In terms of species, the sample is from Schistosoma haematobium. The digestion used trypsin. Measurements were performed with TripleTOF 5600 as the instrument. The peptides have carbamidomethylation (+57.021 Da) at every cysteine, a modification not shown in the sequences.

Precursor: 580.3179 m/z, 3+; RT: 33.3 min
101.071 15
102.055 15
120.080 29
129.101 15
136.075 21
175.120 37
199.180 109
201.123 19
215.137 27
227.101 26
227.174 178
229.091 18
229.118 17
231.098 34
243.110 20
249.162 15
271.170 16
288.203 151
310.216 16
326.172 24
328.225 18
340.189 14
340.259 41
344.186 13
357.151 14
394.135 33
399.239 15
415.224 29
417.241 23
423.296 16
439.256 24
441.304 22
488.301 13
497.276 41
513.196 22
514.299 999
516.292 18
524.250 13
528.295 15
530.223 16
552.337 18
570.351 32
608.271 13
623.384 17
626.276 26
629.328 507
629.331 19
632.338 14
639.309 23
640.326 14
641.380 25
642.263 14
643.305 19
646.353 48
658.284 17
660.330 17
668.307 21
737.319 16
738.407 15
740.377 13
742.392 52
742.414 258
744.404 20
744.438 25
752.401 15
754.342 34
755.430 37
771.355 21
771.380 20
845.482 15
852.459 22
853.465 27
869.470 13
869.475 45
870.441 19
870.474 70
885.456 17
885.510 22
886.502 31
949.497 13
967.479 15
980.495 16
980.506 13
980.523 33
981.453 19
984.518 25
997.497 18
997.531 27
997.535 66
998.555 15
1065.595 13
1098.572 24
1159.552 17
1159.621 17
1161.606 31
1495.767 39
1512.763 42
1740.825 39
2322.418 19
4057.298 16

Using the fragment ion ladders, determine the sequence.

With m/z 580.3179 and charge 3+, the precursor has a neutral mass of 1737.932 Da.

Start at 19.018 (water plus a proton) and follow the y series from the C-terminus:
y1 175.120: +156.102 = R
y2 288.203: +113.083 = L/I
y3 417.241: +129.038 = E
y4 514.299: +97.058 = P
y5 629.328: +115.029 = D
y6 742.414: +113.086 = L/I
y7 870.474: +128.060 = Q
y8 984.518: +114.044 = N
y9 1098.572: +114.054 = N
Subtracting the last y ion from MH+: 640.37 = an unassigned stretch

b series, N-terminal residue first, counted from a proton (1.007):
b2 227.174: +226.167 = a gap consistent with L/I + L/I
b3 340.259: +113.085 = L/I
b4 441.304: +101.045 = T
b5 570.351: +129.047 = E
b6 641.380: +71.029 = A
b7 755.430: +114.050 = N
b8 869.475: +114.045 = N
b9 997.531: +128.056 = Q

Partial sequence: <226.167>LTEANNQLDPELR. Leu and Ile weigh the same, so both are written L.

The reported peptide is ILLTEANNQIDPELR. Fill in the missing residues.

IL weighs 226.168, for the gap of 226.167.
Calculated mass 1737.926 Da; observed 1737.932 Da.

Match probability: 99%
Fragment matches: 101.071 -> Q immonium | 102.055 -> E immonium | 175.120 -> y1 | 199.180 -> a2 | 201.123 -> internal ID-CO | 215.137 -> internal LT | 227.101 -> internal PE | 227.174 -> b2 | 229.091 -> internal NN | 229.118 -> internal ID | 231.098 -> internal TE | 243.110 -> internal NQ | 288.203 -> y2 | 310.216 -> internal LLT-H2O | 326.172 -> internal IDP | 328.225 -> internal LLT | 340.189 -> internal PEL | 340.259 -> b3 | 357.151 -> internal NNQ | 399.239 -> y3-H2O | 417.241 -> y3 | 423.296 -> b4-H2O | 441.304 -> b4 | 497.276 -> y4-NH3 | 514.299 -> y4 | 552.337 -> b5-H2O | 570.351 -> b5 | 623.384 -> b6-H2O | 629.328 -> y5 | 641.380 -> b6 | 738.407 -> b7-NH3 | 742.414 -> y6 | 755.430 -> b7 | 852.459 -> b8-NH3 | 869.475 -> b8 | 870.474 -> y7 | 967.479 -> y8-NH3 | 980.506 -> b9-NH3 | 984.518 -> y8 | 997.531 -> b9 | 1098.572 -> y9 | 1495.767 -> y13-NH3 | 1512.763 -> y13